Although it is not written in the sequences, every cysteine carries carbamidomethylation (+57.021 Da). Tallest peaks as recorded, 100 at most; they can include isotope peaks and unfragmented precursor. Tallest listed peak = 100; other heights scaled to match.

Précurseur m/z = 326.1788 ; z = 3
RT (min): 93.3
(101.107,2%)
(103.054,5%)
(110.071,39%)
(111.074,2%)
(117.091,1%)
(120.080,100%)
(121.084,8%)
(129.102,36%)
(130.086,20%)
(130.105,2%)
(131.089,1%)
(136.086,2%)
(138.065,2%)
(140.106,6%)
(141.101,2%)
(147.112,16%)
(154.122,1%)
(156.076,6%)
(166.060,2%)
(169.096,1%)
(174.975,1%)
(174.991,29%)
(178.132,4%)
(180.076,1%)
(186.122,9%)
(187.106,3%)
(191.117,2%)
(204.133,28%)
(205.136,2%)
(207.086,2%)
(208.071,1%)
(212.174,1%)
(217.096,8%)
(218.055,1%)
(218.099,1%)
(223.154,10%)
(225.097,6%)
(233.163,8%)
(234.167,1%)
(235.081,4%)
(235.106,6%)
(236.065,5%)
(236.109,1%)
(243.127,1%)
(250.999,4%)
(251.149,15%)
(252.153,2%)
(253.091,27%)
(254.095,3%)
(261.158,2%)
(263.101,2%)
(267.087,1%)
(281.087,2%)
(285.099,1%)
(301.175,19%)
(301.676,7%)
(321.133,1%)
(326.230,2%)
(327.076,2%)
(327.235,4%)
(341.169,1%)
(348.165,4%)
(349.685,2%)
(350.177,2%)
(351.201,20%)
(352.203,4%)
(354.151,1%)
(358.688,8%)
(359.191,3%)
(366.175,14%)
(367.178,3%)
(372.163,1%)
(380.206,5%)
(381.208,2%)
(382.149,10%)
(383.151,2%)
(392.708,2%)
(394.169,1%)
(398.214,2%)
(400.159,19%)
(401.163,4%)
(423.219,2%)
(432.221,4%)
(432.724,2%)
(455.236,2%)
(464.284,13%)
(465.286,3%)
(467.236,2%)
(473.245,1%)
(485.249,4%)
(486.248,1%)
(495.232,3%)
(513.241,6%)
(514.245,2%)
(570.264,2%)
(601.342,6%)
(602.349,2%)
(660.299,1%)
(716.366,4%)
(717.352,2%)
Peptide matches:
1. LFDHLFGK | 0.99
PTMs: none
Error: -3.3 ppm
Matched intensity: 78%
Bond coverage: 7 of 7
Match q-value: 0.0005
From protein: Uncharacterized protein (DASC09_027600, A0AAV5QM70)
Location: 316-323
Observed mass: 975.515 Da
Fragment ions: 147.11 = y1, 204.13 = y2, 351.20 = y3, 464.28 = y4, 601.34 = y5, 301.18 = y5²⁺, 716.37 = y6, 358.69 = y6²⁺, 432.22 = y7²⁺, 261.16 = b2, 513.24 = b4, 129.10 = y1-H2O, 130.09 = y1-NH3, 186.12 = y2-H2O, 187.11 = y2-NH3, 349.69 = y6-H2O²⁺, 350.18 = y6-NH3²⁺, 423.22 = y7-H2O²⁺, 495.23 = b4-H2O, 233.16 = a2, 485.25 = a4, 223.15 = HL-CO internal, 225.10 = DH-CO internal, 235.11 = FD-CO internal, 251.15 = HL internal, 253.09 = DH internal, 263.10 = FD internal, 366.18 = DHL internal, 398.21 = HLF internal, 400.16 = FDH internal, 455.24 = HLFG internal, 101.11 = immonium K, 110.07 = immonium H, 120.08 = immonium F, 111.07 = immonium H iso1, 121.08 = immonium F iso1, 130.11 = y1-H2O iso1, 131.09 = y1-NH3 iso1, 205.14 = y2 iso1, 234.17 = a2 iso1, 236.11 = FD-CO internal iso1, 252.15 = HL internal iso1, 254.10 = DH internal iso1, 301.68 = y5²⁺ iso1, 352.20 = y3 iso1, 359.19 = y6²⁺ iso1, 367.18 = DHL internal iso1, 401.16 = FDH internal iso1, 432.72 = y7²⁺ iso1, 465.29 = y4 iso1, 486.25 = a4 iso1, 514.25 = b4 iso1, 602.35 = y5 iso1

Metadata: Peptides were produced with trypsin as the protease. The mass spectrometer used was Q Exactive, with HCD as the fragmentation method.